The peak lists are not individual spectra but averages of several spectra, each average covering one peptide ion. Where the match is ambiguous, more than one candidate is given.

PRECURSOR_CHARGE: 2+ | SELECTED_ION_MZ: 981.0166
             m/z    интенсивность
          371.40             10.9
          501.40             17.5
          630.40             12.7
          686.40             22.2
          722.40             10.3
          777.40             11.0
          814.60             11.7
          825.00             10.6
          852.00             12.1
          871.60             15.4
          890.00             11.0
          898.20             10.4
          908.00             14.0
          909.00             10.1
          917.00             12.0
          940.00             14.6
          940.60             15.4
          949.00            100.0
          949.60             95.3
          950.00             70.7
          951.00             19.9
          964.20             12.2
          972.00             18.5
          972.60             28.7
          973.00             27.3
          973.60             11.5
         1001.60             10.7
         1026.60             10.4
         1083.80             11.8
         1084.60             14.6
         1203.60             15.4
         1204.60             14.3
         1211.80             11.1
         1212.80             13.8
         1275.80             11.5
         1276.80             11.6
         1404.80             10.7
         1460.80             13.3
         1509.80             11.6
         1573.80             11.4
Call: ALKDEEKM[Oxidation]ELQEIQLK (prob. 0.80); alternatively ALKDEEKM[Oxidation]EIQEIQLK (prob. 0.20)
Peak identities, taking the likeliest candidate:
y4: 501.40
y5: 630.40
b6: 686.40
b7: 814.60
y13++: 825.00
y7: 871.60
b15++: 908.00
precursor-H2O++: 972.00
b10: 1203.60
b10 13C: 1204.60
y10: 1275.80
y10 13C: 1276.80
y11: 1404.80
b12: 1460.80
b13: 1573.80

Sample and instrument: Organism: Danio rerio. The peptide ions were fragmented by CID. Fragment masses are of low resolution, good to about 0.5 m/z.